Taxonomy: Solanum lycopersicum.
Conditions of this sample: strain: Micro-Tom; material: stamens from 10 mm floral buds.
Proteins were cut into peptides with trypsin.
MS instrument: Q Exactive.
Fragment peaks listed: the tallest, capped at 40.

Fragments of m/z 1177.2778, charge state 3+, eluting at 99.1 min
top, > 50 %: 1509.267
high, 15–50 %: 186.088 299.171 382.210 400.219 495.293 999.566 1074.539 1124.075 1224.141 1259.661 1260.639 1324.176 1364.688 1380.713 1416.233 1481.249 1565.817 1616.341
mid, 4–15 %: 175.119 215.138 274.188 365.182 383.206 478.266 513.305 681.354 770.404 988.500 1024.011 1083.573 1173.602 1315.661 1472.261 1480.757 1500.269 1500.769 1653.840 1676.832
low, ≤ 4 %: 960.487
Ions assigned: y1+ 175.119; b2+ 186.088; IT internal 215.138; y2+ 274.188; b3+ 299.171; b4-H2O+ 382.210; b4+ 400.219; b5-H2O+ 495.293; b5+ 513.305; b7-H2O+ 681.354; b8+ 770.404; y19++ 988.500; y10+ 999.566; y20++ 1024.011; y21++ 1074.539; b11+ 1083.573; y22++ 1124.075; y23++ 1173.602; y24++ 1224.141; y25++ 1259.661; y26-NH3++ 1315.661; y26++ 1324.176; y13+ 1364.688; y27++ 1380.713; y28++ 1416.233; y29-NH3++ 1472.261; y29++ 1480.757; y29++ iso1 1481.249; y30-H2O++ 1500.269; y30-NH3++ 1500.769; y30++ 1509.267; y31++ 1565.817; y32++ 1616.341
Suggested sequence: ANITIGEALEATVVTAGSRPVDYSDAAAIQAAEVR (99%)
Modified residues: none
Theoretical neutral mass: 3528.8060 Da
Intensity explained: 92%
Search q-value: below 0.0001
Organism: Solanum lycopersicum
Residues whose order the peaks leave open: A1-N2, G17-D22, Y23-D25, A26-E33